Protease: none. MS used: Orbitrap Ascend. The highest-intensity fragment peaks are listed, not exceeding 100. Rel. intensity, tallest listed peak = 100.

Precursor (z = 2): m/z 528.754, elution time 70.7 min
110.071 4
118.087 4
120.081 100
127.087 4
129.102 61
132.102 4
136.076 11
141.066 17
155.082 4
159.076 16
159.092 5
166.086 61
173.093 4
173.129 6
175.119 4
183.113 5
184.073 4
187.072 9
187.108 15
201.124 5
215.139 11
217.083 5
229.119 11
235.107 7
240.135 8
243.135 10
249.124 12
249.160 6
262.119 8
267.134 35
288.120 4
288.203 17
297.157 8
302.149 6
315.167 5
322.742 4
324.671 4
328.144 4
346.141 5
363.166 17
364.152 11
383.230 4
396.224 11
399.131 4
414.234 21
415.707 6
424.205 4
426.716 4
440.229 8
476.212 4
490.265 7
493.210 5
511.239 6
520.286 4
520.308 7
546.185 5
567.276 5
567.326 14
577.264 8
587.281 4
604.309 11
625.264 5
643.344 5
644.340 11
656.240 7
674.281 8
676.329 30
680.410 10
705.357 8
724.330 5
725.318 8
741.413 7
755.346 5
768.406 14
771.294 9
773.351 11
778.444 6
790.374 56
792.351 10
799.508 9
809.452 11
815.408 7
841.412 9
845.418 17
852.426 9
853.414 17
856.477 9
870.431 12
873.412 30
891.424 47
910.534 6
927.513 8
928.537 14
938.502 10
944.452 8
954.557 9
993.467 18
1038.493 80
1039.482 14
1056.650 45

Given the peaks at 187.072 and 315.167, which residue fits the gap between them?
It works out to 128.095, which fits lysine (K) (residue mass 128.095).

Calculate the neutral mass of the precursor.
M = (m/z − 1.00728) × 2 = 1055.493 Da.

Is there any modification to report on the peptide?
No modification to report.

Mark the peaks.
120.08 (imm F), 159.08 (a(2)), 166.09 (y(1)), 187.07 (b(2)), 249.12 (y(2)-H2O), 262.12 (int FN), 267.13 (y(2)), 297.16 (b(3)-H2O), 315.17 (b(3)), 363.17 (y(3)-H2O), 364.15 (y(3)-NH3), 396.22 (b(4)-H2O), 414.23 (b(4)), 426.72 (y(7)-H2O 2+), 476.21 (int VDFN), 490.27 (int KVDF), 625.26 (y(5)-H2O), 676.33 (b(6)), 724.33 (y(6)-H2O), 725.32 (y(6)-NH3), 773.35 (b(7)-NH3), 790.37 (b(7)), 852.43 (y(7)-H2O), 853.41 (y(7)-NH3), 870.43 (y(7)), 873.41 (b(8)-H2O), 891.42 (b(8))

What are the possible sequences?
GEKVDFNTF, 0.99

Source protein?
Glutathione peroxidase 2 (GPX2, P18283), residues 18 to 26.

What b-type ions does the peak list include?
b2, b3, b4, b6, b7 and b8.